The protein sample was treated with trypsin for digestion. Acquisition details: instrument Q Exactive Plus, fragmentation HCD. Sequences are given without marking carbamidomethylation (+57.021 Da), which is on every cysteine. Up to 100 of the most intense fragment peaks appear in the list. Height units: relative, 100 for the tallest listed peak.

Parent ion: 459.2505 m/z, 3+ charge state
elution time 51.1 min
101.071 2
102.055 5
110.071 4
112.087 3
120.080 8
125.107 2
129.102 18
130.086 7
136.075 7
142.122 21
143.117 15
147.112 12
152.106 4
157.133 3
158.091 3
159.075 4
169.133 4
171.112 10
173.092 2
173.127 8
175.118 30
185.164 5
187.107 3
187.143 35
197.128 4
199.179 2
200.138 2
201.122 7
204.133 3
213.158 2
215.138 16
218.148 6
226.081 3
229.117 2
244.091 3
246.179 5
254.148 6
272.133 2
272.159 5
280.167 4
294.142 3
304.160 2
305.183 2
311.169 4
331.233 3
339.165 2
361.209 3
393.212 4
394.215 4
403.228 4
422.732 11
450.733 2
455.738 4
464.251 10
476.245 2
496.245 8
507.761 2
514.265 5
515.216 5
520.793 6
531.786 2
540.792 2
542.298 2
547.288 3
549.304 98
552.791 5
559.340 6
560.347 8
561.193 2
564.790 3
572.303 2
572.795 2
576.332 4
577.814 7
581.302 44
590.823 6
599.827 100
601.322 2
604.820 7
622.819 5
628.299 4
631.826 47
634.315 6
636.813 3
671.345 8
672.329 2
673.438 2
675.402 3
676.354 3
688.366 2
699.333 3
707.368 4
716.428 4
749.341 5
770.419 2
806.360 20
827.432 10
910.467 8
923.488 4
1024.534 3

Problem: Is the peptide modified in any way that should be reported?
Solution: Yes, as follows: oxidation on M5.

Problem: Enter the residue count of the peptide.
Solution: It contains 12 residues.

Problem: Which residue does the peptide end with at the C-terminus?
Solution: Arginine (R)

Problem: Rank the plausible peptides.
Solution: ITGLM[Oxidation]GVERVER
Conf.: firm
Close rivals: none

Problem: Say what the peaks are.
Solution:
  175.118 y1
  304.160 y2
  403.228 y3
  280.167 y4 2+
  422.732 y7 2+
  496.245 y8 2+
  552.791 y9 2+
  581.302 y10 2+
  631.826 y11 2+
  215.138 b2
  272.159 b3
  688.366 b7
  158.091 y1-NH3
  542.298 y4-NH3
  671.345 y5-NH3
  827.432 y7-NH3
  464.251 y8-CH4SO 2+
  520.793 y9-CH4SO 2+
  549.304 y10-CH4SO 2+
  572.303 y10-H2O 2+
  572.795 y10-NH3 2+
  599.827 y11-CH4SO 2+
  622.819 y11-H2O 2+
  197.128 b2-H2O
  254.148 b3-H2O
  514.265 b5-H2O
  187.143 a2
  102.055 imm(E)
  112.087 imm(R-NH3)

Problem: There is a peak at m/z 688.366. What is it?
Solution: At m/z 688.366: b7, corresponding to the first 7 residues (ITGLMGV), charge 1+.

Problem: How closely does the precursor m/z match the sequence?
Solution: Since the calculated m/z is 459.2503, the error works out to +0.5 ppm.